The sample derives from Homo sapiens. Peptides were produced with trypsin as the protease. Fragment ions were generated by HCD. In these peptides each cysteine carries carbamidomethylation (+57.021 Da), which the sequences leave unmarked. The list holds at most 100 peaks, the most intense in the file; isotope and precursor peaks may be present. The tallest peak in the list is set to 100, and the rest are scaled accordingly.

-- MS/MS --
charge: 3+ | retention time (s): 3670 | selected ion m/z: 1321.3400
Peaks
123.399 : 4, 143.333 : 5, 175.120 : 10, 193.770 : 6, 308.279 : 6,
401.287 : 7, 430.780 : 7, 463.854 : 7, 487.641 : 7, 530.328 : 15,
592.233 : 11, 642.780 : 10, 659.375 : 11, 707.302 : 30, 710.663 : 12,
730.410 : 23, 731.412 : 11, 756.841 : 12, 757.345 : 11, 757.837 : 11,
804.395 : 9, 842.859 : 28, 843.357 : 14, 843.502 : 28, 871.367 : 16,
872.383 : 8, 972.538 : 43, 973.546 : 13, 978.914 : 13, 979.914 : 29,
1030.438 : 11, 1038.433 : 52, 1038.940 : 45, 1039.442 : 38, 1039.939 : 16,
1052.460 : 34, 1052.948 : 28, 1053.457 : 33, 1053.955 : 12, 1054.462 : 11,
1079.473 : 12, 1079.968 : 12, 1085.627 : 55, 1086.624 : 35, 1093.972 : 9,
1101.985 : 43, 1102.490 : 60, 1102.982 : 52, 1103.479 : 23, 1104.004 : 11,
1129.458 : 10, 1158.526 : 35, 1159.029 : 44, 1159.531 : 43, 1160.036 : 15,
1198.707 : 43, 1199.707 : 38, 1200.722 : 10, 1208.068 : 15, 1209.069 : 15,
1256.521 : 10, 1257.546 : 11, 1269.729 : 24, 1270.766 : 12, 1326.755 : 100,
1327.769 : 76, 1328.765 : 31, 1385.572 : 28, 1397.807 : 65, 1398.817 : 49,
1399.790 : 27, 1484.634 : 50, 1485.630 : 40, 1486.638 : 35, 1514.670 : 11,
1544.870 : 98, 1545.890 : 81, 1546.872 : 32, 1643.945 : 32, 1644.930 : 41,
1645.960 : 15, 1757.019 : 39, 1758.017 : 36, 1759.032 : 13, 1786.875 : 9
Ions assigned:
175.120: y1
401.287: y3
530.328: y4
659.375: y5
730.410: y6
843.502: y7
972.538: y8
1085.627: y9
1198.707: y10
1269.729: y11
1326.755: y12
1397.807: y13
1544.870: y14
1643.945: y15
1757.019: y16
1158.526: b10
1514.670: b13
872.383: b16^2
979.914: b18^2
1209.069: b22^2
1093.972: b20-H2O^2
731.412: y6+i
973.546: y8+i
1086.624: y9+i
1159.531: b10+i
1199.707: y10+i
1327.769: y12+i
1328.765: y12+2i
1398.817: y13+i
1758.017: y16+i
1759.032: y16+2i
Top hit: MIVMASHMQEQEVGDGTNFVLVFAGALLELAEELLR as its M+1 isotope
How sure: fairly high
Modified residues: none | Explained intensity: 47% | Bonds covered: 19 of 35 | Protein: T-complex protein 1 subunit theta (CCT8, P50990) | Residues: 85-120 | Species: Homo sapiens | Observed mass: 3960.998 Da (M+1 peak)